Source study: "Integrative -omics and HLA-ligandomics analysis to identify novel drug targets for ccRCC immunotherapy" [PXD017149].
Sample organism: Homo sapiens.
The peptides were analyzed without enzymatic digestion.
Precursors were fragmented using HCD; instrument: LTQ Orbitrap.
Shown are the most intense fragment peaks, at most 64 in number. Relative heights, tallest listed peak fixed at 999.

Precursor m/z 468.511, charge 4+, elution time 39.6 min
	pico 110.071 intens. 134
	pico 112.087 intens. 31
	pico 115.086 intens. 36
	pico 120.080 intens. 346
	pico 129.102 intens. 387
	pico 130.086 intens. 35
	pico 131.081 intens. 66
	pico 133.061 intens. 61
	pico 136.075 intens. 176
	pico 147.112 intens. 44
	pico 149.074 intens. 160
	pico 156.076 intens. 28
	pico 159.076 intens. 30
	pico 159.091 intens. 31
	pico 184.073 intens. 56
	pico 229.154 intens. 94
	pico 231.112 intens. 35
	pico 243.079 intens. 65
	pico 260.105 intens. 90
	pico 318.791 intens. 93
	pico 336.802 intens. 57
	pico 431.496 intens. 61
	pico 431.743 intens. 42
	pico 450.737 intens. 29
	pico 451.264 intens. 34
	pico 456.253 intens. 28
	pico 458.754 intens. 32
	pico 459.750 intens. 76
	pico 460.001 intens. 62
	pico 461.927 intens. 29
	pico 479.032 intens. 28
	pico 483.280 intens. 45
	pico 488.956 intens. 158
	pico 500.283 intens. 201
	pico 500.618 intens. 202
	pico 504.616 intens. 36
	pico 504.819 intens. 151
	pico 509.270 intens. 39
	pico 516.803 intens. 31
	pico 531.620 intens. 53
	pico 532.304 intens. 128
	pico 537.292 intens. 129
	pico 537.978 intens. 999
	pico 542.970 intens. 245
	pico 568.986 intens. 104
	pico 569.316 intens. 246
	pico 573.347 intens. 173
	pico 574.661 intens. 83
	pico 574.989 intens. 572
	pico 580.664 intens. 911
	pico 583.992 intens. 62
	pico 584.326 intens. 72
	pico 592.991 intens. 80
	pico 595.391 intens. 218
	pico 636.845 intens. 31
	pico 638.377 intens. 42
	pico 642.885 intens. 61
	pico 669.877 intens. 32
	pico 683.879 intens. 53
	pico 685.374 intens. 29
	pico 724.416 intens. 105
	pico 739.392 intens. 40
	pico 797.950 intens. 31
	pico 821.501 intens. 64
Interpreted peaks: y13^3+ at 537.978; y14^3+ at 580.664; Imm-F at 120.080; y5 at 595.391; Imm-Y at 136.075; y10^2+ at 573.347; y12^3+ at 488.956; y9^2+ at 504.819; Imm-H at 110.071; y12-NH3^2+ at 724.416; y2 at 229.154; b2 at 260.105; b2-NH3 at 243.079; y7-NH3 at 821.501; y11-NH3^2+ at 642.885; y13-NH3^2+ at 797.950; Imm-R-NH3 at 112.087
Putative peptide: MQFYRHGISRPLRPL
Assignment confidence: 99%
Runners-up: none
Molecular formula: C85H135N27O19S; Organism: Homo sapiens; Residues whose order the peaks leave open: Y4-R5, G7-R10, P11-R13, P14-L15